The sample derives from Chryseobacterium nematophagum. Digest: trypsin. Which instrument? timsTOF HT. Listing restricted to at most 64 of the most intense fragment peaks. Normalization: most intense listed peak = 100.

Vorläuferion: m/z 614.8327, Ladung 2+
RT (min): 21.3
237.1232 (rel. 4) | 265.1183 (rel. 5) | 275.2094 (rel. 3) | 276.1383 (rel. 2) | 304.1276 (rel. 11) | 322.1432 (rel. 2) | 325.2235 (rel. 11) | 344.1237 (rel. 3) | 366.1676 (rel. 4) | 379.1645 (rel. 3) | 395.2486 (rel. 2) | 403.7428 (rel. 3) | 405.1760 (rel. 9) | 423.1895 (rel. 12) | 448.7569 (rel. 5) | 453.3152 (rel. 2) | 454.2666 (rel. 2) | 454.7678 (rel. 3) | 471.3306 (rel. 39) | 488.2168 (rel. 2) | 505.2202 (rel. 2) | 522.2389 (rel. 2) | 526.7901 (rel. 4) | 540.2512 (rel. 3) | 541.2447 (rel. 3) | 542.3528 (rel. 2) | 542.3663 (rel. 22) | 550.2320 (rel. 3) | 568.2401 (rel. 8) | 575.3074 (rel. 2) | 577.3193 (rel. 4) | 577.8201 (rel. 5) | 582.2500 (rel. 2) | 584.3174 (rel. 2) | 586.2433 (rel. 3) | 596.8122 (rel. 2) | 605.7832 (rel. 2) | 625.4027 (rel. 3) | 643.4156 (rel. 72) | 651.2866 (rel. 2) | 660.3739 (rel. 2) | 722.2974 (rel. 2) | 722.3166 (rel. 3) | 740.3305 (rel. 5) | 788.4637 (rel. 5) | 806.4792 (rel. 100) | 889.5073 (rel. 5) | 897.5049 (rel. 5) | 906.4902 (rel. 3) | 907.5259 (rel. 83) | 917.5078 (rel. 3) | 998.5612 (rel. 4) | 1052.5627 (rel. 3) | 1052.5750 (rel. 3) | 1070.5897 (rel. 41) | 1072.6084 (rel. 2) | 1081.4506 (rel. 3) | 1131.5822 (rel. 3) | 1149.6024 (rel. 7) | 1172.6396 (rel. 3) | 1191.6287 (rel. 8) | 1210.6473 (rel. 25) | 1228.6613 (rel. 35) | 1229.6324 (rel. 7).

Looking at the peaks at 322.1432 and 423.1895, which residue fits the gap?
That is a gap of 101.0463, so it matches threonine (T) (residue mass 101.0477).

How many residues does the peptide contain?
It has 11 residues.

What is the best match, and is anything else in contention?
{"GTYTYTAPVKK": "very high"}

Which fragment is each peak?
806.4792 y7
907.5259 y8
643.4156 y6
1070.5897 y9
471.3306 y4
1228.6613 precursor
542.3663 y5
423.1895 b4
304.1276 b3-H2O
325.2235 int(PVK)
405.1760 b4-H2O
568.2401 b5-H2O
265.1183 int(TY)
577.8201 y10-H2O++ M+1
740.3305 b7-H2O
788.4637 y7-H2O
526.7901 y9-H2O++
366.1676 int(TYT)
577.3193 y10-H2O++
237.1232 int(TY-CO)
275.2094 y2
625.4027 y6-H2O
1052.5750 y9-H2O
403.7428 y7++
322.1432 b3
454.2666 y8++

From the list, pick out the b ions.
b3 and b4.

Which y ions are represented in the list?
y2, y4, y5, y6, y7, y8 and y9.

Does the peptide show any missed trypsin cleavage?
missed=1; after K10.